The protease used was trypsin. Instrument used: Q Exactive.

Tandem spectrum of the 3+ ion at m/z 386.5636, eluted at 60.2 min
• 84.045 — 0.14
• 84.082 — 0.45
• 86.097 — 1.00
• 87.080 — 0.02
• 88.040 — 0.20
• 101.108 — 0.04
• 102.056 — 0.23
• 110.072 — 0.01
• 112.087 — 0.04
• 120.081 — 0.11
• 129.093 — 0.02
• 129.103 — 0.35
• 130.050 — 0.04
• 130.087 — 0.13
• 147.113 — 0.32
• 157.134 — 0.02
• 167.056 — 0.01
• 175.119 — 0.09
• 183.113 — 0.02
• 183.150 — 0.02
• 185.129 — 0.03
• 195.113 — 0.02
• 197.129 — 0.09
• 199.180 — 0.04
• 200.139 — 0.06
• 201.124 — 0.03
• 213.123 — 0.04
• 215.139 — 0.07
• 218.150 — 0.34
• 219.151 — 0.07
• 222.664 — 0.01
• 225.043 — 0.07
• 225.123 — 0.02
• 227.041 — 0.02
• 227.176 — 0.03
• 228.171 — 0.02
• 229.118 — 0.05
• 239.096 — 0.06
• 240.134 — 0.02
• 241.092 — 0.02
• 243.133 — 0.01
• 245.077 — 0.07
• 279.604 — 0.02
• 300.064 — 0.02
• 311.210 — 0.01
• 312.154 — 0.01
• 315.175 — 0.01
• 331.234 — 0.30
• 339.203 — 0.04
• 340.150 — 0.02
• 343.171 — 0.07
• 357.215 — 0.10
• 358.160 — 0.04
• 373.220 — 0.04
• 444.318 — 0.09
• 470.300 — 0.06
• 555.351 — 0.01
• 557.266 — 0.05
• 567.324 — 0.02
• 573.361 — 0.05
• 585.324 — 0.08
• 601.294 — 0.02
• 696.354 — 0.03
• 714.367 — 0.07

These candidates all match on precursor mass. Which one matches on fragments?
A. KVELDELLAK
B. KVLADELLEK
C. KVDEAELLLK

A
Per candidate, the matched b and y ions number 11 for A, 2 for B and 2 for C.

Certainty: secure
Identified fragments: 84.045 imm(E-H2O), 84.082 imm(K-NH3), 86.097 imm(L/I), 88.040 imm(D), 101.108 a1, 102.056 imm(E), 129.103 y1-H2O, 130.087 y1-NH3, 147.113 y1, 157.134 internal LA-CO, 185.129 internal LA, 199.180 internal LL-CO, 200.139 y2-H2O, 201.124 y2-NH3, 215.139 internal EL-CO, 218.150 y2, 222.664 y4²⁺, 225.123 internal EL-H2O, 227.176 internal LL, 228.171 b2, 229.118 internal VE, 243.133 internal EL, 245.077 internal DE, 331.234 y3, 339.203 b3-H2O, 340.150 internal ELD-H2O, 357.215 b3, 358.160 internal ELD, 444.318 y4, 470.300 b4, 555.351 y5-H2O, 573.361 y5, 585.324 b5, 696.354 b6-H2O, 714.367 b6